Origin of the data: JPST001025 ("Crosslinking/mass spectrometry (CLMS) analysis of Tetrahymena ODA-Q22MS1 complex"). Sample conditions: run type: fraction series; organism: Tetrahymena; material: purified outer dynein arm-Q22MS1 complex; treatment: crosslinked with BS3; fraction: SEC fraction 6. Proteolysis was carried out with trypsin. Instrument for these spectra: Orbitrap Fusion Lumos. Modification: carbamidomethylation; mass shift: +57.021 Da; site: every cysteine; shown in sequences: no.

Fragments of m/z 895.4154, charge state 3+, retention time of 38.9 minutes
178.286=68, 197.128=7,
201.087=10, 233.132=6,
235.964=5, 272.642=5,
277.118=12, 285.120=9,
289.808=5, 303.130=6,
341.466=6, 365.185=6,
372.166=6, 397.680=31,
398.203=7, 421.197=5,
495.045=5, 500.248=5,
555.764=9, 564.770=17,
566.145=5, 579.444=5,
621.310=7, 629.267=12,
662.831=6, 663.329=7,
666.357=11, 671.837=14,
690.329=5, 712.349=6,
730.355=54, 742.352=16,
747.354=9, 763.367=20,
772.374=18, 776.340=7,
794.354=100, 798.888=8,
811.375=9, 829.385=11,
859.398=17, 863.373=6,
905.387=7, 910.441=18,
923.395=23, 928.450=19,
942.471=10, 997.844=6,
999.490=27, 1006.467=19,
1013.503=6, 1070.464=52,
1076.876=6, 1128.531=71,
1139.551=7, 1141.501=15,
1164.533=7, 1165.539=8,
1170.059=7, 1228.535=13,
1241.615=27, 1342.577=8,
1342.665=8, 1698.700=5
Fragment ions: 365.185 [y3+ +M[+15.9949]AK], 794.354 [y7+], 397.680 [y7++], 923.395 [y8+ +E], 1070.464 [y9+ +F], 1141.501 [y10+ +A], 1228.535 [y11+ +S], 1342.577 [y12+ +N], 372.166 [b3+ +AYH], 629.267 [b5+ +EQ], 742.352 [b6+ +L], 829.385 [b7+ +S], 928.450 [b8+ +V], 999.490 [b9+ +A], 500.248 [b9++], 1128.531 [b10+ +E], 564.770 [b10++], 1241.615 [b11+ +I], 621.310 [b11++], 1342.665 [b12+ +T], 671.837 [b12++], 772.374 [b14++ +NS], 730.355 [y7-CH4SO+], 859.398 [y8-CH4SO+], 905.387 [y8-H2O+], 1006.467 [y9-CH4SO+], 1164.533 [y11-CH4SO+], 811.375 [b7-H2O+], 910.441 [b8-H2O+], 555.764 [b10-H2O++], 662.831 [b12-H2O++], 763.367 [b14-H2O++], 798.888 [b15-H2O++], 201.087 [internal AE], 277.118 [internal FE], 285.120 [internal TNS-H2O], 303.130 [internal TNS], 663.329 [b12-H2O++ M+1], 1165.539 [y11-CH4SO+ M+1]
Putative peptide: AYHEQLSVAEITNSAFEPANM[+15.9949]M[+15.9949]AK
Conf.: 95%
Elemental formula: C115H178N30O40S2; Calculated monoisotopic mass: 2683.2258 Da; Error: -0.5 ppm; Protein match: Tubulin alpha chain (TTHERM_00558620, I7M9N6); Location: 281-304; Precursor neutral mass: 2683.224 Da; Residues whose order the peaks leave open: A1-H3, E4-Q5, P18-M21, M22-K24